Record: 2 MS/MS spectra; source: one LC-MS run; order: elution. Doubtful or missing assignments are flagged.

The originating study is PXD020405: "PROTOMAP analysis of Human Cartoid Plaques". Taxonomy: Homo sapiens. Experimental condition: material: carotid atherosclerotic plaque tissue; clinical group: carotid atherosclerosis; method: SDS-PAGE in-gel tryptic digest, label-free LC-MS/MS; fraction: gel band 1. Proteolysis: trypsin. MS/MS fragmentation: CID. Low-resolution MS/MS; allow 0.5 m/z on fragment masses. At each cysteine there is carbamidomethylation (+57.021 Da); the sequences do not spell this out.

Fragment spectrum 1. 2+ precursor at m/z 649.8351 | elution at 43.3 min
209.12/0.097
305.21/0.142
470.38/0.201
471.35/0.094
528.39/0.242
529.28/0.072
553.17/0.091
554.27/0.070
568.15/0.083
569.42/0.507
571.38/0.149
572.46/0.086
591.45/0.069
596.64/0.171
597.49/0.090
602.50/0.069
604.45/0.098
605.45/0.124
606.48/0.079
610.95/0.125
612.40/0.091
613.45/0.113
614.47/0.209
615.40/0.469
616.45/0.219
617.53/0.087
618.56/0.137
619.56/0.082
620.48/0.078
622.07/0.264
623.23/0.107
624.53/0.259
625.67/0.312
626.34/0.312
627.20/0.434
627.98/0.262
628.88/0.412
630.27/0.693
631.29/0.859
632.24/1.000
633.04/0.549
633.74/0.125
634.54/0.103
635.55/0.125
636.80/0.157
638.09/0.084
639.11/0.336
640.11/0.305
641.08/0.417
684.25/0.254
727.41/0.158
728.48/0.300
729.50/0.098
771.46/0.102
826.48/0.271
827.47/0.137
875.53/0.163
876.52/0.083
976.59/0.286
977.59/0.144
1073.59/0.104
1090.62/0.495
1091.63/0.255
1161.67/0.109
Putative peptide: not identified
Neutral mass: 1297.656 Da

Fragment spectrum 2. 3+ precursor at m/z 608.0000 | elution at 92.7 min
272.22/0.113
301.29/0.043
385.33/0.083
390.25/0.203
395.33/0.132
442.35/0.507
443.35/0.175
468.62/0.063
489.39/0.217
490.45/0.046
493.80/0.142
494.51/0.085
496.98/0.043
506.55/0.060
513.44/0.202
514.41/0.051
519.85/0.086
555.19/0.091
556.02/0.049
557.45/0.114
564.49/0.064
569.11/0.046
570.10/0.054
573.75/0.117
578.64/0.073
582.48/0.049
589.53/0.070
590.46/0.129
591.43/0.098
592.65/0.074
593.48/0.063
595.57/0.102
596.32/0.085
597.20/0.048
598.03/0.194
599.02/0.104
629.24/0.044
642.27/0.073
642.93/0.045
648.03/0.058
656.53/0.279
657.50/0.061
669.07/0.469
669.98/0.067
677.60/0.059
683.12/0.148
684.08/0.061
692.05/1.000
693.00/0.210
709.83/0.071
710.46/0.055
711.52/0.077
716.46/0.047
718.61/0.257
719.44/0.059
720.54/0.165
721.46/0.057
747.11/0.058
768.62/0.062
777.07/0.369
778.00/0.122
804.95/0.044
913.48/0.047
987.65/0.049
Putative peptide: unidentified
Neutral mass: 1820.978 Da